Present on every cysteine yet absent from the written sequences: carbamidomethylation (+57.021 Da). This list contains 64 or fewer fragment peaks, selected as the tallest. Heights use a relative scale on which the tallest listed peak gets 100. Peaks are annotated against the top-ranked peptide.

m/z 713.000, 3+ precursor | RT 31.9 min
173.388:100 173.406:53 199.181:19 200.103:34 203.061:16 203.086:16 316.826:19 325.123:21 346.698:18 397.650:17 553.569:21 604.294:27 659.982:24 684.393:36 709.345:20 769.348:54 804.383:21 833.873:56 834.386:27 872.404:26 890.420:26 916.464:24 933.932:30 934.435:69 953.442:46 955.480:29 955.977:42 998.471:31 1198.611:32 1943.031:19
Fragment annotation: b3 (200.103), y4 (604.294), y13^2 (769.348), y14^2 (833.873), y15^2 (890.420), y8 (916.464), y16^2 (933.932)
Possible identities:
#1 AAGASLETQ[Deamidated]DFQ[Deamidated]LGAAHYER (85%)
Modified residues: deamidation on Q9 and deamidation on Q12
Chemical formula: C92H137N25O34
Monoisotopic mass: 2135.9760 Da
Intensity explained: 26%
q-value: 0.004
Protein's organism: Ferrimicrobium acidiphilum
Measured neutral mass: 2135.978 Da

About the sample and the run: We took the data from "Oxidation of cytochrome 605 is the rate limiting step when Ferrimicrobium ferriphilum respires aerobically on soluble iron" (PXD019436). This one is from Ferrimicrobium acidiphilum DSM 19497. Conditions of this sample: run type: fraction series; strain: DSM 19497; material: cells; fraction: basic reverse phase fraction 05. The peptides come from proteins digested with trypsin. Run on Orbitrap Fusion, fragmented with HCD.